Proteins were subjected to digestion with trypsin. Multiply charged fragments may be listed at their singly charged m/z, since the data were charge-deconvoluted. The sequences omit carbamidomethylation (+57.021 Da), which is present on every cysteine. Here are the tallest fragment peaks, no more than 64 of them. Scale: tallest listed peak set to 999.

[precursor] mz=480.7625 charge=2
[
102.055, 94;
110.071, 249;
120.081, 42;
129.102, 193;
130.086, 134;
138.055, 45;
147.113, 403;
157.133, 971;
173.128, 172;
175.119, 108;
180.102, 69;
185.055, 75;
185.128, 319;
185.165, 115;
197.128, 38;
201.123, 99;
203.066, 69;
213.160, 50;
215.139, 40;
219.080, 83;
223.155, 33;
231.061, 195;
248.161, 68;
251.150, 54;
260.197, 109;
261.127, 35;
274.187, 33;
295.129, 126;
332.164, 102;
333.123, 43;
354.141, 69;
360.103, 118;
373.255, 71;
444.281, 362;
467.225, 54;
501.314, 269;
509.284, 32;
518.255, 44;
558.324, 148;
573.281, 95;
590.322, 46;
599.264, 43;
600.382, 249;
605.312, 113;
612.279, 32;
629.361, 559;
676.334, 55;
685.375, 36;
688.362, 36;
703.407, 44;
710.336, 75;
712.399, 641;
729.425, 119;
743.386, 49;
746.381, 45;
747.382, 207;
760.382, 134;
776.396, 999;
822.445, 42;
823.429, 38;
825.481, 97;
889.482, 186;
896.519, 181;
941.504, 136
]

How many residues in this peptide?
9 residues long.

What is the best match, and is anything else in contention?
  ALM[Oxidation]ANPSIK	99%

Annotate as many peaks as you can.
129.102 (y1-H2O), 130.086 (y1-NH3), 147.113 (y1), 157.133 (a2), 173.128 (internal-SI-CO), 185.128 (b2), 201.123 (internal-SI), 219.080 (internal-M[Oxidation]A), 260.197 (y2), 261.127 (internal-LM[Oxidation]), 332.164 (b3), 333.123 (internal-M[Oxidation]AN), 444.281 (y4), 558.324 (y5), 629.361 (y6), 712.399 (y7-CH4SO), 776.396 (y7), 825.481 (y8-CH4SO), 889.482 (y8)

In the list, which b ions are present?
b2 and b3.